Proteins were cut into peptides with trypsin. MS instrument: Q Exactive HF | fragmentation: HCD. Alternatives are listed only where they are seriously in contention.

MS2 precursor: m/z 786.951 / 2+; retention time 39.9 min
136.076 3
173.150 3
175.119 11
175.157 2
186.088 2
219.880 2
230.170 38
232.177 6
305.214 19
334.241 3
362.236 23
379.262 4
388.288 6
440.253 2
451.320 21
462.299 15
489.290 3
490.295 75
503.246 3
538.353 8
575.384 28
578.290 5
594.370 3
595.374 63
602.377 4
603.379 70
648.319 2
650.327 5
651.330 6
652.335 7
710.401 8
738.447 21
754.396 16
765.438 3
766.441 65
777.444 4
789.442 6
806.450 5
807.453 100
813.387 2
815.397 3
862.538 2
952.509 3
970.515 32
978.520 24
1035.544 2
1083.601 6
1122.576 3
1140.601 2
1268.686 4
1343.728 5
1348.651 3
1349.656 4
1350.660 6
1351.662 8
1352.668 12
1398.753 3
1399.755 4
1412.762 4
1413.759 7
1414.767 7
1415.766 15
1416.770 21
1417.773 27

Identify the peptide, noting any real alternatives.
  (+304.21)-GQIYPDGSK(+304.21), 0.99

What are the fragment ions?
{"imm. Y": 136.076, "cleaved tag": 305.214, "a_1+": 334.241, "b_1+": 362.236, "y_1+": 451.320, "a_2+": 462.299, "b_2+": 490.295, "y_2+": 538.353, "a_3+": 575.384, "y_3+": 595.374, "b_3+": 603.379, "y_4+": 710.401, "a_4+": 738.447, "b_4+": 766.441, "y_5-H2O+": 789.442, "y_5+": 807.453, "y_6-H2O+": 952.509, "y_6+": 970.515, "b_6+": 978.520, "b_7+": 1035.544, "y_7+": 1083.601, "b_8+": 1122.576}

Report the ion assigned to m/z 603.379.
m/z 603.379: b_3+, the first 3 residues (GQI), charge 1+.